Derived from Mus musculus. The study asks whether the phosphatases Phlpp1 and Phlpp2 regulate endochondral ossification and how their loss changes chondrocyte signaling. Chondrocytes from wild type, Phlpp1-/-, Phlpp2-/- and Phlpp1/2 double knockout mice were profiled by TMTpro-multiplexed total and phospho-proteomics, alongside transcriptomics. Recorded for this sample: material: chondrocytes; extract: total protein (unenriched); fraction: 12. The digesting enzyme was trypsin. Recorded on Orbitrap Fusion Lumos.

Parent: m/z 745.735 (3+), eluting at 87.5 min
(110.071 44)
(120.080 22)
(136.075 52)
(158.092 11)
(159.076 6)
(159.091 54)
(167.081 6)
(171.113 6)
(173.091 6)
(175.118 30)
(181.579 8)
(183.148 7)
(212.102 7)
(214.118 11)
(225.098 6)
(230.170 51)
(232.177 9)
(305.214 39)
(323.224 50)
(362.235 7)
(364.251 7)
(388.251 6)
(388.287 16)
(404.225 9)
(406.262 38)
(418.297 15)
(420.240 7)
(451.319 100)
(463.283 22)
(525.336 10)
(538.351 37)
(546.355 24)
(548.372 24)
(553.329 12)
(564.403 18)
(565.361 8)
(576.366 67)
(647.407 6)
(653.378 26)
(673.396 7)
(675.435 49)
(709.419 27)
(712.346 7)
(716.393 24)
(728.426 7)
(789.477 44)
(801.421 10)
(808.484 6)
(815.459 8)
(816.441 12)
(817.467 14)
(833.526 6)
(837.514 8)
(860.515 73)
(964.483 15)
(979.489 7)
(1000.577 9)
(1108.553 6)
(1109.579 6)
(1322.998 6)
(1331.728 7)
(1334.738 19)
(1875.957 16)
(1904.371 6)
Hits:
1. [TMTpro]-TGIVNAWTASNYDSK[TMTpro]: 99%
PTMs: a TMTpro tag on the N-terminus and a TMTpro tag on K15
Chemical formula: C87[13C]14H157N21[15N]4O31
Calculated monoisotopic mass: 2234.1828 Da
Matched intensity: 52%
Bond coverage: 10 of 14
Labelled peaks: [(451.319, "y1"), (538.351, "y2"), (653.378, "y3"), (816.441, "y4"), (406.262, "b1"), (463.283, "b2"), (576.366, "b3"), (675.435, "b4"), (789.477, "b5"), (860.515, "b6"), (548.372, "a3"), (159.076, "internal AS"), (171.113, "internal GI"), (173.091, "internal TA"), (214.118, "internal VN"), (136.075, "immonium Y"), (159.091, "immonium W"), (305.214, "cleaved tag")]